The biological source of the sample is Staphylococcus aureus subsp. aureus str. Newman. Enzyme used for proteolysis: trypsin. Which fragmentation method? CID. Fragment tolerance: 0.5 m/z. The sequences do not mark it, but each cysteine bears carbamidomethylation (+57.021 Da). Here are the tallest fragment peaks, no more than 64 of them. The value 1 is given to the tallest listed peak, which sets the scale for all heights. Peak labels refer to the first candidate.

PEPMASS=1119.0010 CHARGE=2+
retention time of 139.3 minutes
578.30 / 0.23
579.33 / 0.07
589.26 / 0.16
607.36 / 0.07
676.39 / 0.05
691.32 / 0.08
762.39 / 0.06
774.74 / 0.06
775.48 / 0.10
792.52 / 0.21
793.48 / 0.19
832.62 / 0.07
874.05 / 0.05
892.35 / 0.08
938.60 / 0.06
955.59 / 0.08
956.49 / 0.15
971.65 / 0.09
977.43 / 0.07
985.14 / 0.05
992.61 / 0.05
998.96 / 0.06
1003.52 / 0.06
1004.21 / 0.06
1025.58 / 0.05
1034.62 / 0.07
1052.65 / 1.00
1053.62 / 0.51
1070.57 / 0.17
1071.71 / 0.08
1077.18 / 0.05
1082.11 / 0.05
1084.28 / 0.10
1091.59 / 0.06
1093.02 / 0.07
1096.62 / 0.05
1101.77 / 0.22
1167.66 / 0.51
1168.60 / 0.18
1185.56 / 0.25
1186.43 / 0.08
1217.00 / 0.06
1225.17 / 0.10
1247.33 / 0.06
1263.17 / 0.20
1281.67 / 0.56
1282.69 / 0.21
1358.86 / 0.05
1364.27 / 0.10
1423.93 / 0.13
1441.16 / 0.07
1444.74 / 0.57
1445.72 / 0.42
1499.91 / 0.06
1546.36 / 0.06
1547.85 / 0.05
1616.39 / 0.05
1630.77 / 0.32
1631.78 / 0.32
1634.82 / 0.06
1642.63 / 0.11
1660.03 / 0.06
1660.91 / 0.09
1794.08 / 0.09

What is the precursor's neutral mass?
It comes to 2235.987 Da, via (m/z − 1.00728) × 2.

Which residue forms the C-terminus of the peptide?
Arginine, written R.

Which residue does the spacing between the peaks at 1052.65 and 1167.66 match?
Peak-to-peak difference 115.01; matches aspartate (D), residue mass 115.03.

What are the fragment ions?
578.30 [y4] | 691.32 [y5] | 792.52 [y6] | 955.59 [y7] | 1052.65 [y8] | 1167.66 [y9] | 1281.67 [y10] | 1444.74 [y11] | 1630.77 [y12] | 1794.08 [y13] | 607.36 [b6] | 793.48 [b7] | 956.49 [b8] | 1070.57 [b9] | 1185.56 [b10] | 1282.69 [b11] | 1034.62 [y8-H2O] | 589.26 [b6-H2O] | 775.48 [b7-H2O or y6-NH3] | 1053.62 [y8+i] | 1071.71 [b9+i] | 1186.43 [b10+i] | 1631.78 [y12+i]

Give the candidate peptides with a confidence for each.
{"VDAGTYWYNDPYTLDFMR(+10.01)": "very high"}

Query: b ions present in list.
b6, b7, b8, b9, b10 and b11.

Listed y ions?
y4, y5, y6, y7, y8, y9, y10, y11, y12 and y13.